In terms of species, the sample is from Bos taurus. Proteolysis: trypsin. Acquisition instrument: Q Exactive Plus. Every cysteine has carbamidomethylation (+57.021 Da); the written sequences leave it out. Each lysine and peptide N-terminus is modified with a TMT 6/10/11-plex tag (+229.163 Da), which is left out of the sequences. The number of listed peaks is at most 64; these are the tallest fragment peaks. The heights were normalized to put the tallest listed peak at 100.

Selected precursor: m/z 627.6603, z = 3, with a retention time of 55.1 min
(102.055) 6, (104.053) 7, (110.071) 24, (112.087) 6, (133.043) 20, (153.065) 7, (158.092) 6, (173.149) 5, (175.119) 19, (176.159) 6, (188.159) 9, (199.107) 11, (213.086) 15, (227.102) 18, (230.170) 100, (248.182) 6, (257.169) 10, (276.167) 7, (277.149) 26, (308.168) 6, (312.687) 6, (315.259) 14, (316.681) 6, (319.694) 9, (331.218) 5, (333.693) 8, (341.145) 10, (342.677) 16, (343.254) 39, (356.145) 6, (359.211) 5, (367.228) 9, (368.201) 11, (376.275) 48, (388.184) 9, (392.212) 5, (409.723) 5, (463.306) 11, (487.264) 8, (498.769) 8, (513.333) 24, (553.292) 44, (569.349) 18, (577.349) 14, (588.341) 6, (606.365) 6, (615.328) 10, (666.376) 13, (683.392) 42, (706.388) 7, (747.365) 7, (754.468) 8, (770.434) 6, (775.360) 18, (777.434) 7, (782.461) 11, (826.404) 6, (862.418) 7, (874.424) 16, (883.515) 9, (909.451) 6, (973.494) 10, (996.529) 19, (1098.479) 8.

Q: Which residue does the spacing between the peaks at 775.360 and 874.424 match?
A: Between the peaks lies a gap of 99.064, matching valine (V), for which the residue mass is 99.068.

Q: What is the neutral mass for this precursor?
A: 1879.959 Da. Working: subtract the proton mass 1.00728 from the m/z, then multiply by 3.

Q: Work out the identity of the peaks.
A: {"102.06": "imm E", "104.05": "imm M", "133.04": "imm C(cam)", "230.17": "intact tag", "331.22": "a1", "359.21": "b1", "376.28": "y1", "463.31": "y2", "487.26": "b2", "577.35": "y3", "615.33": "b3", "706.39": "y4", "747.37": "a4", "775.36": "b4", "777.43": "y5", "874.42": "b5", "973.49": "b6"}

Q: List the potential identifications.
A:
- EQQCVVMAENSK [0.99]
Probable co-eluting peptide: LPENVTPEEQHK, charge 3, m/z 627.02; its peaks: y2 513.33, b3 569.35, b4 683.39, y4 770.43, b5 782.46, y6 996.53